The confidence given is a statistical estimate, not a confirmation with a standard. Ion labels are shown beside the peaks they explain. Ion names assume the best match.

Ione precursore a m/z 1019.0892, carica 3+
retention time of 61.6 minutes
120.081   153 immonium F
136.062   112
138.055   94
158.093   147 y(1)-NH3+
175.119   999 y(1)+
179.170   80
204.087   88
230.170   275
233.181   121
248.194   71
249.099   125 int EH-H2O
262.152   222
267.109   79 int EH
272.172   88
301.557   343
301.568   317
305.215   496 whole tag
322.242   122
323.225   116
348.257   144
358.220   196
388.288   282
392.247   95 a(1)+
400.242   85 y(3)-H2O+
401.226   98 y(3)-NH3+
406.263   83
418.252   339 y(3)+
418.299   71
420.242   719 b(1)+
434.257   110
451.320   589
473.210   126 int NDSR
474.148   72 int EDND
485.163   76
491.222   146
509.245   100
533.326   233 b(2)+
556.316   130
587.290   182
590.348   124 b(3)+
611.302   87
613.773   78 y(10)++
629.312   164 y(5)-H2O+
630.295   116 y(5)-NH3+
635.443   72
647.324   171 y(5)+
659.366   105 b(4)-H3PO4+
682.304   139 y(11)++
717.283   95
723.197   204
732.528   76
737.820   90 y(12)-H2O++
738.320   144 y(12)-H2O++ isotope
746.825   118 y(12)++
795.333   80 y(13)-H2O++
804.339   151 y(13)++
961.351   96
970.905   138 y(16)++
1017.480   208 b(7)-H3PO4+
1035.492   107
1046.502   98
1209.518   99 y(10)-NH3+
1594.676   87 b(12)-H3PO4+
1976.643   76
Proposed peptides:
1. (tmtpro)-DIGS(ph)ENDFADDEHSTFEDNDSRR (firm)
PTMs: a TMTpro tag on the N-terminus and phosphorylation on S4; Molecular formula: C115[13C]7H181N34[15N]2O54P; Calculated monoisotopic mass: 3054.2437 Da; Error: +0.7 ppm; Intensity explained: 53%; Backbone bonds with an ion: 11 of 22; Species: Mus musculus; Neutral mass: 3054.246 Da; Stretches of unproven order: S4-D7, F8-D10, S14-D18, N19-D20, S21-R22

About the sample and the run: The sample derives from Mus musculus. The sample: material: brain. Cleaved with trypsin. The instrument was Q Exactive HF, and the fragmentation method was HCD.